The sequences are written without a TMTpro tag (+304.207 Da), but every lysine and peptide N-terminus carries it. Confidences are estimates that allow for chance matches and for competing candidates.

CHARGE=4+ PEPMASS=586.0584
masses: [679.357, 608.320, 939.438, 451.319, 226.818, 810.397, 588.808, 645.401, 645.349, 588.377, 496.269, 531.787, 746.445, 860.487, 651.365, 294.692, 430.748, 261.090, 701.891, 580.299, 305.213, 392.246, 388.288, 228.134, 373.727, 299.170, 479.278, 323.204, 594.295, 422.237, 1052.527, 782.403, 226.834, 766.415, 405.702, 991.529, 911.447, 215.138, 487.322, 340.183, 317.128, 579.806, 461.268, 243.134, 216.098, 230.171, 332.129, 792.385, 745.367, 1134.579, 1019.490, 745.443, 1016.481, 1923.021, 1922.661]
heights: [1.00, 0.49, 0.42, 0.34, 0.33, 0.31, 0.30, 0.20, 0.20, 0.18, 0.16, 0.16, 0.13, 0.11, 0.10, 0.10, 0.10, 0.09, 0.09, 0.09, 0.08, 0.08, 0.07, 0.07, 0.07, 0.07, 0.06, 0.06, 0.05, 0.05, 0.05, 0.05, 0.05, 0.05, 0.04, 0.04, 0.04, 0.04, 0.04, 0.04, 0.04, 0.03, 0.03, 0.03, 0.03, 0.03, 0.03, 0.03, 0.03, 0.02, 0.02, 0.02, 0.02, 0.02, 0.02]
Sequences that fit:
  SSEAMELLNAMNTGHK [confident, 99%]
Molecular formula: C86[13C]14H167N23[15N]4O32S2 | Error: -0.8 ppm | Share of listed intensity explained: 88% | Protein: Pilus assembly protein (B9G79_14540, A0A1Z3NB73) | Residues: 228-243 | Precursor neutral mass: 2340.204 Da
Fragment ions:
y1+: 451.319
y2+: 588.377
y2++: 294.692
y3+: 645.401
y3++: 323.204
y4+: 746.445
y4++: 373.727
y5+: 860.487
y5++: 430.748
y6+: 991.529
y6++: 496.269
y7++: 531.787
y8++: 588.808
y9++: 645.349
y10++: 701.891
y11++: 766.415
b1+: 392.246
b2+: 479.278
b3+: 608.320
b4+: 679.357
b5+: 810.397
b6+: 939.438
b7+: 1052.527
y5-NH3++: 422.237
y8-H2O++: 579.806
y8-NH3++: 580.299
b2-H2O+: 461.268
b5-H2O+: 792.385
a4+: 651.365
a5+: 782.403
a6+: 911.447
EL-CO internal: 215.138
NT internal: 216.098
LN internal: 228.134
EL internal: 243.134
ME internal: 261.090
LNA internal: 299.170
NAM internal: 317.128
EAM internal: 332.129
whole tag: 305.213

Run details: Sample species: Bdellovibrio bacteriovorus HD100. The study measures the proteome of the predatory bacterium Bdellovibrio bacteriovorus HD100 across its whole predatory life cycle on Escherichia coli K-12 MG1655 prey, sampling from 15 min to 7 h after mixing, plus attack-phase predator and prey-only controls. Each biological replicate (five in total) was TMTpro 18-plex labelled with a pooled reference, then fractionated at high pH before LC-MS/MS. Conditions of this sample: strain: HD100 and K-12 MG1655; material: cell pellet; genotype: wild type; medium: Ca/HEPES buffer. Proteolysis was carried out with trypsin. Acquired on Orbitrap Fusion Lumos.